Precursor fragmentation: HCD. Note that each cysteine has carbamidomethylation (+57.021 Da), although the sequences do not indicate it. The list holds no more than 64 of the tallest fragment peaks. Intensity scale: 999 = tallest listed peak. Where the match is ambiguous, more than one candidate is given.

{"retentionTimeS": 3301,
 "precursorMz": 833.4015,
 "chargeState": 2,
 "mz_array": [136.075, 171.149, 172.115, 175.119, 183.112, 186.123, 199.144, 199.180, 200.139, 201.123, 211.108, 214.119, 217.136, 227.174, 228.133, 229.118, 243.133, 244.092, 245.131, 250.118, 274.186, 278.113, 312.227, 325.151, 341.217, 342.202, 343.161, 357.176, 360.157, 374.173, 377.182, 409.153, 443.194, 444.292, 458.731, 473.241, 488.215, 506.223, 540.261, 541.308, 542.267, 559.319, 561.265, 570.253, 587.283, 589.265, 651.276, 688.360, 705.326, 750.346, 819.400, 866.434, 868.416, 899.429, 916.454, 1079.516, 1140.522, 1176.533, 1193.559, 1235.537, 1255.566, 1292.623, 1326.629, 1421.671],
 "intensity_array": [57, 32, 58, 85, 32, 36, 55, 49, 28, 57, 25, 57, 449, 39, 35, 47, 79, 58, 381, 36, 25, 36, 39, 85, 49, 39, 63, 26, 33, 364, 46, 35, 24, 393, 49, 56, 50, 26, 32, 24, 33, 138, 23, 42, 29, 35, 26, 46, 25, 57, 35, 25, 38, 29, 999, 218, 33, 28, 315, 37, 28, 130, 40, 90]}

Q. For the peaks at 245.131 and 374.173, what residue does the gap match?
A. It works out to 129.042, which fits glutamate (E) (residue mass 129.043).

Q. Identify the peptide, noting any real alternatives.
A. MLEVNYPMEN(+0.98)GIVR
P(correct): 0.99

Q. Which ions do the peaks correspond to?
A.
* 916.454 = y8
* 217.136 = a2
* 444.292 = y4
* 245.131 = b2
* 374.173 = b3
* 1193.559 = y10
* 1079.516 = y9
* 559.319 = y5
* 1292.623 = y11
* 1421.671 = y12
* 325.151 = EVN-H2O internal
* 175.119 = y1
* 243.133 = LE internal
* 343.161 = EVN internal
* 214.119 = VN internal
* 201.123 = EV-CO internal
* 750.346 = b6
* 136.075 = imm. Y
* 473.241 = b4
* 458.731 = y8(2+)
* 229.118 = EV internal
* 377.182 = VNY internal
* 688.360 = y6
* 570.253 = b5-NH3
* 342.202 = LEV internal
* 250.118 = NY-CO internal
* 186.123 = VN-CO internal
* 278.113 = NY internal
* 819.400 = y7
* 540.261 = y9(2+)
* 587.283 = b5
* 899.429 = y8-NH3
* 1176.533 = y10-NH3
* 506.223 = EVNY internal
* 274.186 = y2
* 211.108 = EV-H2O internal

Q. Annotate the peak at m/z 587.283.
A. The m/z 587.283 peak is b5, meaning the first 5 residues (MLEVN), charge 1+.

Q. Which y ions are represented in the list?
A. y1, y2, y4, y5, y6, y7, y8, y9, y10, y11 and y12.

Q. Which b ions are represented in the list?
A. b2, b3, b4, b5 and b6.

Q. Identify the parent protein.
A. Actin-related protein 2 (ACTR2, P61160), residues 67 to 80.